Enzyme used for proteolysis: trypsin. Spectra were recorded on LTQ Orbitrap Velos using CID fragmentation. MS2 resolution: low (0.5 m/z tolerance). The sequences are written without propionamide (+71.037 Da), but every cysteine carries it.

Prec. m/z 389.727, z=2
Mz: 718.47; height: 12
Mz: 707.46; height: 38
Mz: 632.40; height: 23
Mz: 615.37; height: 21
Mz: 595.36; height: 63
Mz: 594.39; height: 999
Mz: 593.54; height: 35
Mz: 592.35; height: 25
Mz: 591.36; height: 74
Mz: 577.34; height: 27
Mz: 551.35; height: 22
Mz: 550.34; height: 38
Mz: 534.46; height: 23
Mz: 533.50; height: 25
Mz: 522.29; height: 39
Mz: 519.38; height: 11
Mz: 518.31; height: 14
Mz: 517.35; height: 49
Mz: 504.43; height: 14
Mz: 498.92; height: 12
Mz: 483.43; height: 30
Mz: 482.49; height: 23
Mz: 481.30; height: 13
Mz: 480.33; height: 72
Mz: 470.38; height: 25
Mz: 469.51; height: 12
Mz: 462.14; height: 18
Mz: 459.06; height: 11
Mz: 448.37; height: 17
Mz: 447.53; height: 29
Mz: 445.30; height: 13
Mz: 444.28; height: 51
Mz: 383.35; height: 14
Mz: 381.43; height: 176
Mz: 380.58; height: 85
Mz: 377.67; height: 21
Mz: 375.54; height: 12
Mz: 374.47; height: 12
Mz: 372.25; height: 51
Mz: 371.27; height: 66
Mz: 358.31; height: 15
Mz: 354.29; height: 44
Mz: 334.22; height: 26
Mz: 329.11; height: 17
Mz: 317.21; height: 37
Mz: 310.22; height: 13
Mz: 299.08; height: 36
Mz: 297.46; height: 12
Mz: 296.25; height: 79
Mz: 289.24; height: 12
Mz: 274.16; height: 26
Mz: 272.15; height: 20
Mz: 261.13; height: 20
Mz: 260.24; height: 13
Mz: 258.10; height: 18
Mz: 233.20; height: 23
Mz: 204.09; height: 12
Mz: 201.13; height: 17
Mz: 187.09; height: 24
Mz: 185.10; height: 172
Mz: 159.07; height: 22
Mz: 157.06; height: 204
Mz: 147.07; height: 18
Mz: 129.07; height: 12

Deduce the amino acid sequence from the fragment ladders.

The precursor at m/z 389.727, charge 2+, has a neutral mass of 777.439 Da.

y ladder, read from the C-terminal end, beginning with water plus a proton (19.018):
y(n) 317.21: +298.19 = residues left unassigned
y(n) 480.33: +163.12 = Y
y(n) 594.39: +114.06 = N
y(n) 707.46: +113.07 = L/I
Remaining mass between the last y ion and MH+: 70.99 = A

From a start of one proton (1.007), the b ions read from the N-terminal end:
b2 185.10: +184.09 = a gap consistent with A + L/I, or P + S
b(n) 632.40: +447.30 = residues left unassigned
Gap between the last b ion and the whole peptide (MH+, less water): 128.04 = K/Q

The complement of y 317.21 lies 170.16 from b 632.40: a gap consistent with A + V, or G + L/I

Result: ALNY[gap 170.16](K/Q), incomplete where a mass is shown. L = Leu or Ile.

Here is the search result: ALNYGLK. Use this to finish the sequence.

GL accounts for the 170.16 gap (calc. 170.106).
Its calculated mass is 777.438 Da, and the precursor gives 777.439.

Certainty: 99%
Peak labels: 317.21 y3, 480.33 y4, 594.39 y5, 707.46 y6, 185.10 b2, 632.40 b6, 577.34 y5-NH3, 444.28 b4-H2O, 615.37 b6-NH3, 157.06 a2, 380.58 p-H2O++, 481.30 y4 isotope, 595.36 y5 isotope